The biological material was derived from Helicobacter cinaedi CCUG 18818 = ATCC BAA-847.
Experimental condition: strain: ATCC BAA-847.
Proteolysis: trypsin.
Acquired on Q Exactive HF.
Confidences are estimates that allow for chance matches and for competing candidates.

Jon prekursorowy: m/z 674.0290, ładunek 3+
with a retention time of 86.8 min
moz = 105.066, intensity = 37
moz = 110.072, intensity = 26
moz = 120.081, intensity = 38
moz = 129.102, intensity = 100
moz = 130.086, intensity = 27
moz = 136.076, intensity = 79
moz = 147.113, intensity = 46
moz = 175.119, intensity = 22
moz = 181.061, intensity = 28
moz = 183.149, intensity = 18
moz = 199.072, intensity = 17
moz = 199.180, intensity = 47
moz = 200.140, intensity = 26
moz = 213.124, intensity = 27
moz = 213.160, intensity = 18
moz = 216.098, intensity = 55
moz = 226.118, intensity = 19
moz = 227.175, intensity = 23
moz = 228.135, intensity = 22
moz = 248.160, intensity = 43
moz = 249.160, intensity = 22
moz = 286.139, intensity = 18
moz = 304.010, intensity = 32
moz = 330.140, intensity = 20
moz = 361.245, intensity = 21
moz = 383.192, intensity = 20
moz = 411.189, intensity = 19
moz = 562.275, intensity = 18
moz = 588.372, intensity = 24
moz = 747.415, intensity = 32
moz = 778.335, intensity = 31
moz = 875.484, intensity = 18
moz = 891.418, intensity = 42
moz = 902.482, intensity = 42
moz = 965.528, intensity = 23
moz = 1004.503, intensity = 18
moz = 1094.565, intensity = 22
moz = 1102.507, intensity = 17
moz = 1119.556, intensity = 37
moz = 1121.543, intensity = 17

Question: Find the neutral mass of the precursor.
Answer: 2019.065 Da; that is (m/z − 1.00728) times 3.

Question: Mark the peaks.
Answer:
ion	m/z
y1	147.113
y2	248.160
y3	361.245
y5	588.372
y8	965.528
y9	1094.565
b2	216.098
b3	330.140
y1-H2O	129.102
y1-NH3	130.086
b2-NH3	199.072
Imm-Y	136.076

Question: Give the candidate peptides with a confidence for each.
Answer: SQNLQLNKEDYVNIITK
Match probability: 0.99